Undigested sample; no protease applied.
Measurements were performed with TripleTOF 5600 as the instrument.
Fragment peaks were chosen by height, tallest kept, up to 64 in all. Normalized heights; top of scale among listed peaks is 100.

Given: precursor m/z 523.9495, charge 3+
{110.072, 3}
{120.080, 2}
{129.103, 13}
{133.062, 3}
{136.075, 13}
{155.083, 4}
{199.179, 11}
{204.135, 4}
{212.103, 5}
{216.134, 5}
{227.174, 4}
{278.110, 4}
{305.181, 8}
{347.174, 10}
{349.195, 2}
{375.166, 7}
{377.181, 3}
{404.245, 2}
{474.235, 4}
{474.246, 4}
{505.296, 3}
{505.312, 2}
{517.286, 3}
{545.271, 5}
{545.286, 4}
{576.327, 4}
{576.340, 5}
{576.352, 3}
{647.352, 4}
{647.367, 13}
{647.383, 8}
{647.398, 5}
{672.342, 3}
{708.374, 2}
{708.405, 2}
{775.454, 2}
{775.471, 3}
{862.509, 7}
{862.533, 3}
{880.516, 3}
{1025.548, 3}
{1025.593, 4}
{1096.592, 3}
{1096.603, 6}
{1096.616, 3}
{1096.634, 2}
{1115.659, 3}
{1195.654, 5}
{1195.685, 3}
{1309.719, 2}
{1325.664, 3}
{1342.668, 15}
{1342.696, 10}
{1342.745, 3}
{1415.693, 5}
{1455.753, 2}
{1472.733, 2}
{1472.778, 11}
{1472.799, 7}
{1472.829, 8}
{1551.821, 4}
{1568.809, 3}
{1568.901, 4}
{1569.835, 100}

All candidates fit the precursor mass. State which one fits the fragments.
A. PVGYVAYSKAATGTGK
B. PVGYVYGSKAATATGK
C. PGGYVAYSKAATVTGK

C fits best.

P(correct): 0.99
Peak labels: 129.103: y1-H2O, 136.075: Y immonium, 155.083: b2, 204.135: y2, 212.103: b3, 305.181: y3, 347.174: a4, 375.166: b4, 377.181: GGYV internal, 404.245: y4, 474.235: b5, 505.296: y5, 545.271: b6, 576.340: y6, 647.367: y7, 708.374: y14^2, 775.471: y8, 862.509: y9, 1025.548: y10, 1096.603: y11, 1195.654: y12, 1455.753: y15-NH3, 1472.778: y15, 1569.835: precursor